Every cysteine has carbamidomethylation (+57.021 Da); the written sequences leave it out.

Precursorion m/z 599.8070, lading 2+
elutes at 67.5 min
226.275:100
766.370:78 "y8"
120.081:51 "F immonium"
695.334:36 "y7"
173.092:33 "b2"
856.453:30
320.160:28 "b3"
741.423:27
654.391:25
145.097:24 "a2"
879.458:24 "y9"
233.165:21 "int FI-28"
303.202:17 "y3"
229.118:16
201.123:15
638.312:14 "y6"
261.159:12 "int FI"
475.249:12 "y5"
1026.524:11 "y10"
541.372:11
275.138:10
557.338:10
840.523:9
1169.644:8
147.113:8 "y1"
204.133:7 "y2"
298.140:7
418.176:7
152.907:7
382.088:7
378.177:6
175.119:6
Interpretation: TAFIAGYGDVGK
Certainty: very strong
Other contenders: -
Explained intensity: 55%; Backbone bonds with an ion: 9 of 11; Protein: Adenosylhomocysteinase (CHLRE_03g204250v5, A8IXE0); Location: 263-274

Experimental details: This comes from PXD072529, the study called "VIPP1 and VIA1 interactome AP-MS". The study covers Synechocystis sp. PCC 6803 and Chlamydomonas reinhardtii. Conditions of this sample: extract: co-immunoprecipitation eluate, in-gel trypsin digest. The proteins underwent trypsin digestion. Peptides were fragmented with HCD.